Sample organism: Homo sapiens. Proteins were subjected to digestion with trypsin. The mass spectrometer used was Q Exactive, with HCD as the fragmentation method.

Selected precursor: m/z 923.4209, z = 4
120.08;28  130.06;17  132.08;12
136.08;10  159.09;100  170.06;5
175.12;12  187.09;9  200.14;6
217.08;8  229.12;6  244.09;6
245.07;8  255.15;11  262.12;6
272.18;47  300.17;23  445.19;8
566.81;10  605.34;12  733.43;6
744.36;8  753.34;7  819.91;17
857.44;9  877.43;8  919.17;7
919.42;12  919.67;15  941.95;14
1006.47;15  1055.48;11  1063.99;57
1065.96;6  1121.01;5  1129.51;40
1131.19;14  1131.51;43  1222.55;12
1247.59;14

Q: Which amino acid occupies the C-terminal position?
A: Residue: arginine (R).

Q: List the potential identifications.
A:
1. WILDTDIFNEWMN(deam)EEDYEVDENRKPVSFR	almost certain, 98%

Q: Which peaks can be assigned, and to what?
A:
mz,ion
159.09,immonium W
1063.99,y17(2+)
272.18,a2
1129.51,y18(2+)
120.08,immonium F
300.17,b2
819.91,y13(2+)
919.67,parent-NH3(4+) 13C2
1006.47,y16(2+)
941.95,y15(2+)
1247.59,b10
919.42,parent-NH3(4+) 13C
175.12,y1
1222.55,y19(2+)
605.34,y5
1055.48,y17-NH3(2+)
566.81,y9(2+)
136.08,immonium Y
857.44,b7
445.19,int(LDTD)
744.36,b6
217.08,int(DT)
877.43,y14(2+)
753.34,y18(3+)
919.17,parent-NH3(4+)
244.09,int(NE)
262.12,int(FN)
229.12,int(LD)
733.43,y6

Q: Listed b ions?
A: b2, b6, b7 and b10.

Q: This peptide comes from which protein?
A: SWI/SNF complex subunit SMARCC1 (SMARCC1, Q92922), residues 269 to 297.